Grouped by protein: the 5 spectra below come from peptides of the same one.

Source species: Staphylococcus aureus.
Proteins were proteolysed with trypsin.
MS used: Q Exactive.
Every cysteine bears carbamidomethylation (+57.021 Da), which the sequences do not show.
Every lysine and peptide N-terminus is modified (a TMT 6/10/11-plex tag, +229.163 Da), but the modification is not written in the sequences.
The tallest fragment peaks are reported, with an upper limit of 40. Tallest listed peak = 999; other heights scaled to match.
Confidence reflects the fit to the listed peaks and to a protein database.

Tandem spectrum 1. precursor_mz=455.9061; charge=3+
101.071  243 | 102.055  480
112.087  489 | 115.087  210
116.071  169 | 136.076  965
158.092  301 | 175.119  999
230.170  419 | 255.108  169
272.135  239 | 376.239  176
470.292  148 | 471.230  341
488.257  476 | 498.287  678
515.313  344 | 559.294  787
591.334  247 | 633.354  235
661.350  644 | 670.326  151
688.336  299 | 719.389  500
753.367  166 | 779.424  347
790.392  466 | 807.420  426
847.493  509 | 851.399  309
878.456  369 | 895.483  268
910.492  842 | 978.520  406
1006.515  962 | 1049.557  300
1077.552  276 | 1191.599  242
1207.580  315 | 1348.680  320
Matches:
1. ERYEAQANR [0.99]
Peak assignments:
  175.119 y1
  136.076 immonium Y
  1006.515 b6
  559.294 y5
  498.287 b2-NH3
  661.350 b3-NH3
  112.087 immonium R-NH3
  102.055 immonium E
  488.257 y4
  790.392 b4-NH3
  807.420 b4
  230.170 intact tag
  978.520 a6
  878.456 b5
  779.424 a4
  515.313 b2
  471.230 y4-NH3
  851.399 y7
  158.092 y1-NH3
  1049.557 a7
  688.336 y6
  1077.552 b7
  101.071 immonium Q
  1191.599 b8
  272.135 y2-NH3
  670.326 y6-H2O

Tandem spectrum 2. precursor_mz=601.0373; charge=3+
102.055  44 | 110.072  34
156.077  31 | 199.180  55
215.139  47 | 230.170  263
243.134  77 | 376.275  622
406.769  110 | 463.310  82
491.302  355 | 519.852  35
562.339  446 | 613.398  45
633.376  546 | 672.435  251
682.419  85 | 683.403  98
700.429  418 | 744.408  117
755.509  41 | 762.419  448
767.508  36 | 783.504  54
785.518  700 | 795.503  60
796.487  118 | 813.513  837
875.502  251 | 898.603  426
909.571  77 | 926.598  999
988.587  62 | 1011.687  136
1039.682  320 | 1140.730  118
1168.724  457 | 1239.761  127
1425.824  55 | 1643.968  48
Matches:
1. RLNSIIIEAADK [0.99]
Peak assignments:
  926.598 b6
  813.513 b5
  785.518 a5
  376.275 y1
  633.376 y4
  1168.724 b8
  762.419 y5
  562.339 y3
  898.603 a6
  700.429 b4
  491.302 y2
  1039.682 b7
  230.170 intact tag
  672.435 a4
  875.502 y6
  1011.687 a7
  1239.761 b9
  1140.730 a8
  796.487 b5-NH3
  744.408 y5-H2O
  683.403 b4-NH3
  682.419 b4-H2O
  909.571 b6-NH3
  243.134 internal IE
  988.587 y7
  795.503 b5-H2O
  1425.824 b11
  215.139 internal IE-CO
  613.398 b3
  102.055 immonium E

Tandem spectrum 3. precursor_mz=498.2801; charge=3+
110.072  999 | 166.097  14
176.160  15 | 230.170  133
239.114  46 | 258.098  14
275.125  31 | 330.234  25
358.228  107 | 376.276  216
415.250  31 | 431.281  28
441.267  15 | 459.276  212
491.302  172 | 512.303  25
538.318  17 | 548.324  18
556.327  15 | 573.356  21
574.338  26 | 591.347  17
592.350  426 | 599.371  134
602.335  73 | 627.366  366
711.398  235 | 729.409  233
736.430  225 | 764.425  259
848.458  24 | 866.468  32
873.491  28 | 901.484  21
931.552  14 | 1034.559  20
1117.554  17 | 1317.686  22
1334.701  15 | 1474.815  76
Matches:
1. QTPAHHTDK [0.99]
Peak assignments:
  110.072 immonium H
  592.350 y3
  627.366 b4
  764.425 b5
  711.398 y4-H2O
  729.409 y4
  736.430 a5
  376.276 y1
  459.276 b2
  491.302 y2
  599.371 a4
  230.170 intact tag
  358.228 b1
  239.114 internal HT
  866.468 y5
  275.125 internal HH
  873.491 a6
  431.281 a2
  574.338 y3-H2O
  330.234 a1
  848.458 y5-H2O
  901.484 b6
  1034.559 y7
  538.318 b3-H2O
  1117.554 b8
  556.327 b3
  441.267 b2-H2O

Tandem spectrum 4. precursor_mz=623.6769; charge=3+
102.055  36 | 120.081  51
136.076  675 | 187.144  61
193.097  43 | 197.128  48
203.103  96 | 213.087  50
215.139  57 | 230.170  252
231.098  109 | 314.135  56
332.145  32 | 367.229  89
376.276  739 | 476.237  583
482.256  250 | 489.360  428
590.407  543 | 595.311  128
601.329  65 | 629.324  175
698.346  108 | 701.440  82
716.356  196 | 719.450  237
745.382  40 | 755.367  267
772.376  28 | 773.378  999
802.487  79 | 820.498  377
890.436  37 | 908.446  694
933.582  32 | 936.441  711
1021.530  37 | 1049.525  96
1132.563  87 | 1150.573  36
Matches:
1. HDFSGYITETLK [0.99]
Peak assignments:
  773.378 b5
  376.276 y1
  936.441 b6
  908.446 a6
  136.076 immonium Y
  590.407 y3
  489.360 y2
  820.498 y5
  755.367 b5-H2O
  230.170 intact tag
  482.256 b2
  719.450 y4
  716.356 b4
  629.324 b3
  231.098 internal TE
  698.346 b4-H2O
  203.103 internal TE-CO
  1049.525 b7
  367.229 b1
  1132.563 b8-H2O
  701.440 y4-H2O
  802.487 y5-H2O
  601.329 a3
  187.144 internal IT-CO
  215.139 internal IT
  314.135 internal TET-H2O
  120.081 immonium F
  213.087 internal TE-H2O
  197.128 internal IT-H2O
  745.382 a5
  1021.530 a7
  1150.573 b8
  102.055 immonium E
  332.145 internal TET
  933.582 y6

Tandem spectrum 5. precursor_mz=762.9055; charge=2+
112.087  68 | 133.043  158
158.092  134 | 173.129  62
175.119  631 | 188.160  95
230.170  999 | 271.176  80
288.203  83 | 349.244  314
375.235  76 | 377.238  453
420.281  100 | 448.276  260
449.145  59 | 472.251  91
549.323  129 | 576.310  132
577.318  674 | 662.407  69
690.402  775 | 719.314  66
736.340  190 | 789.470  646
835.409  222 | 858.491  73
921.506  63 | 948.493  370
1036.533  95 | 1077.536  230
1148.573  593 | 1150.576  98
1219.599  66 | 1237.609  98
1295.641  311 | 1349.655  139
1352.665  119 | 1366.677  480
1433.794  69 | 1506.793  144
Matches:
1. FAELVCSNSLR [0.99]
Peak assignments:
  230.170 intact tag
  690.402 b4
  577.318 b3
  789.470 b5
  175.119 y1
  1148.573 y10
  377.238 b1
  948.493 y8
  349.244 a1
  448.276 b2
  1077.536 y9
  835.409 y7
  736.340 y6
  133.043 immonium C(cam)
  158.092 y1-NH3
  576.310 y5
  549.323 a3
  420.281 a2
  1150.576 b8
  1237.609 b9
  1036.533 b7
  472.251 y4-NH3
  288.203 y2
  271.176 y2-NH3
  375.235 y3
  662.407 a4
  112.087 immonium R-NH3
  719.314 y6-NH3
  1219.599 b9-H2O
  449.145 internal CSNS

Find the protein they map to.
Methylenetetrahydrofolate--tRNA-(uracil-5-)-methyltransferase TrmFO (trmFO, P64234).

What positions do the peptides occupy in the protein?
QTPAHHTDK (38-46), FAELVCSNSLR (47-57), RLNSIIIEAADK (74-85), HDFSGYITETLK (99-110), ERYEAQANR (415-423).

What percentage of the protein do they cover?
Together they cover 53 out of 435 residues (12%).